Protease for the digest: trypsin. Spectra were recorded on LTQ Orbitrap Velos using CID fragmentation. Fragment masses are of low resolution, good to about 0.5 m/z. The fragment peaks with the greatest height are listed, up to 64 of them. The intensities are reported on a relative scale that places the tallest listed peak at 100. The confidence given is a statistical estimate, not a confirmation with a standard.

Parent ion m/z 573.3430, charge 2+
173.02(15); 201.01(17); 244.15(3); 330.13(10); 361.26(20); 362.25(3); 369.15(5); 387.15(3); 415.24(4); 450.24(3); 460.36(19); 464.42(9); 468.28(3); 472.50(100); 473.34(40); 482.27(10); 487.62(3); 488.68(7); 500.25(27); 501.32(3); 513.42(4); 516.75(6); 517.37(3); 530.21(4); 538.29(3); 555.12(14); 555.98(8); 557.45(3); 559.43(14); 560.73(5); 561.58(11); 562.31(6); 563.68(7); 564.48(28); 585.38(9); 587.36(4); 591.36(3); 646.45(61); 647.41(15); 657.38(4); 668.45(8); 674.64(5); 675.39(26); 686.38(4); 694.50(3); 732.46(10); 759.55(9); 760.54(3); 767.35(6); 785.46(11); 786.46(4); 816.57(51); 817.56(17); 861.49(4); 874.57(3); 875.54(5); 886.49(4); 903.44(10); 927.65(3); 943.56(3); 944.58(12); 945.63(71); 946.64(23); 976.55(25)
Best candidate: SLEGLSVVTLK
Certainty: very strong
Runners-up: -
PTMs: none; Error: +1.0 ppm; Share of listed intensity explained: 56%; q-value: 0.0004
Peaks accounted for:
  173.02 a2
  201.01 b2
  330.13 b3
  361.26 y3
  362.25 y3+i
  369.15 b4-H2O
  387.15 b4
  460.36 y4
  464.42 y9-H2O(2+)
  482.27 b5-H2O
  500.25 b5
  501.32 b5+i
  559.43 y5
  564.48 prec-H2O(2+)
  587.36 b6
  646.45 y6
  647.41 y6+i
  668.45 b7-H2O
  686.38 b7
  759.55 y7
  760.54 y7+i
  785.46 b8
  786.46 b8+i
  816.57 y8
  817.56 y8+i
  886.49 b9
  927.65 y9-H2O
  945.63 y9
  946.64 y9+i